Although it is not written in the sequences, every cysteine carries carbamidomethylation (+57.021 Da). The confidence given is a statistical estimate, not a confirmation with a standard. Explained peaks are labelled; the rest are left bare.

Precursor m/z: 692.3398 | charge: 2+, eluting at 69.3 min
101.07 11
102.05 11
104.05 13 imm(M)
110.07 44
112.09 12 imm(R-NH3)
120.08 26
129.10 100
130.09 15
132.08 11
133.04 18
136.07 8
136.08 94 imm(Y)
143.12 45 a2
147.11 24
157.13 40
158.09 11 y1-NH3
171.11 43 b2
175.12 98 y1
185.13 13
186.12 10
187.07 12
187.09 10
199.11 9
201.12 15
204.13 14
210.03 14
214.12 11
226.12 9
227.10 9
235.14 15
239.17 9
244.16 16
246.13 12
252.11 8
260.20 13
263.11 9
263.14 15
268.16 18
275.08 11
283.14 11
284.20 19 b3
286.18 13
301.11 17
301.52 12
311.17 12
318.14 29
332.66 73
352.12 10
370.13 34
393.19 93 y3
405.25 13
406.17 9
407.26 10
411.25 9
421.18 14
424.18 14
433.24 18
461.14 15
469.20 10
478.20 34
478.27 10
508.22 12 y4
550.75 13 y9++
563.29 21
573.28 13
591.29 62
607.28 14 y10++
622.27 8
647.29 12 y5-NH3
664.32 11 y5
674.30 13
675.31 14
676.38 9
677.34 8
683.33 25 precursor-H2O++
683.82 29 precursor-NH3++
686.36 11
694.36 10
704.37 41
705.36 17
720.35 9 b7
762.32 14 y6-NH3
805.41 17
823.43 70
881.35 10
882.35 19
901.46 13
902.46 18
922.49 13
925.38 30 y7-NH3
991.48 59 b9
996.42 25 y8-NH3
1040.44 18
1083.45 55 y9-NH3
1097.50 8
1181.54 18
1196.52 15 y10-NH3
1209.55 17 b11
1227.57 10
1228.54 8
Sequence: GLLSAYDRDSMR (0.99)
PTMs: none
Monoisotopic mass: 1382.6612 Da
Share of listed intensity explained: 36%
Order taken from the database: G1-L2, S4-D7, S10-M11

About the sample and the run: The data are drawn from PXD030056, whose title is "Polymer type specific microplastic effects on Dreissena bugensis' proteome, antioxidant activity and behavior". In terms of species, the sample is from Dreissena rostriformis bugensis. Experimental condition: material: digestive gland. The peptides result from digestion with trypsin. Measurements were performed with Q Exactive HF-X as the instrument.